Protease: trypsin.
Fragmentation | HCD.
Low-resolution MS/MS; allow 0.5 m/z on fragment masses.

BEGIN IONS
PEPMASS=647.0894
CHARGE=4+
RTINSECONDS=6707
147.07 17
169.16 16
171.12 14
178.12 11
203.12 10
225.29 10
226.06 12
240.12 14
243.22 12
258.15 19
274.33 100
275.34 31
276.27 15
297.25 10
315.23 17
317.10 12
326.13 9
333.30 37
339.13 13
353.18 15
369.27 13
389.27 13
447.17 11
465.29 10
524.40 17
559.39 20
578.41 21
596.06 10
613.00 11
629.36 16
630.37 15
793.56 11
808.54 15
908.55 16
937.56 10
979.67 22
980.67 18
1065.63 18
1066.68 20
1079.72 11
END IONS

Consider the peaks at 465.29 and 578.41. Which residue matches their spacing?
With a residue mass of 113.08, leucine or isoleucine (L/I) matches the gap of 113.12.

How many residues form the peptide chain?
The peptide has 23 residues.

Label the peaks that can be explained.
- y1, 147.07
- y2, 276.27
- y3, 389.27
- y5, 559.39
- y7, 793.56
- y8, 908.55
- y9, 979.67
- b2, 240.12
- b3^2, 169.16
- b4, 465.29
- b5, 578.41
- b7, 808.54
- b8, 937.56
- b9, 1065.63
- y2-H2O, 258.15

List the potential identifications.
(pyro)-QKPQITEEQLETVVADFSGLLEK, very strong